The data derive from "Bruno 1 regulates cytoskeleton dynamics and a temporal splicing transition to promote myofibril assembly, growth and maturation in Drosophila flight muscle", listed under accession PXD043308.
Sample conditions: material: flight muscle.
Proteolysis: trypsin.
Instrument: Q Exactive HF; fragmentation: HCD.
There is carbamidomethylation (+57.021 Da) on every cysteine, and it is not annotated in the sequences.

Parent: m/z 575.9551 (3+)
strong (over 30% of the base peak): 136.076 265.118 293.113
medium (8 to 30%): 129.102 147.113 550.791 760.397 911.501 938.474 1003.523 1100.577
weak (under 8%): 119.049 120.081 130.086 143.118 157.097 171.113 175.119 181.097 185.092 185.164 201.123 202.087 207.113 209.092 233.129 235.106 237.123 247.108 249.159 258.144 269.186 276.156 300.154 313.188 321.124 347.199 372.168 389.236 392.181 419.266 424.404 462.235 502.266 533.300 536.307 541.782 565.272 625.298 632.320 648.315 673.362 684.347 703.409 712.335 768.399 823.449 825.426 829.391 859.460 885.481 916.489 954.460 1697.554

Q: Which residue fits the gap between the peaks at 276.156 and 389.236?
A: With a residue mass of 113.084, leucine or isoleucine (L/I) matches the gap of 113.080.

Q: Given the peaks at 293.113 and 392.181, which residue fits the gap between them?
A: The gap amounts to 99.068; the matching residue is valine (V) at residue mass 99.068.

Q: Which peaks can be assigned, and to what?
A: y1 (147.113); y2 (276.156); y3 (389.236); y4 (536.307); y5 (673.362); y6 (760.397); y7 (859.460); y8 (916.489); y9 (1003.523); y9++ (502.266); y10 (1100.577); y10++ (550.791); y11++ (632.320); b2 (293.113); b3 (392.181); y1-H2O (129.102); y1-NH3 (130.086); y2-H2O (258.144); y10-H2O++ (541.782); a2 (265.118); VA-CO internal (143.118); GV internal (157.097); VA internal (171.113); PS internal (185.092); AY-CO internal (207.113); AY internal (235.106); EVA internal (300.154); SHF internal (372.168); PSGVSH internal (565.272); immonium F (120.081); immonium Y (136.076)

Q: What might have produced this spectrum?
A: {"YEVAYPSGVSHFLEK": 0.99}

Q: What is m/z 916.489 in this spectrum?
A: The m/z 916.489 peak is y8, meaning the last 8 residues (GVSHFLEK), charge 1+.

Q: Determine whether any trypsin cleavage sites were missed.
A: None present.

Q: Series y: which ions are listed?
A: y1, y2, y3, y4, y5, y6, y7, y8, y9, y10 and y11.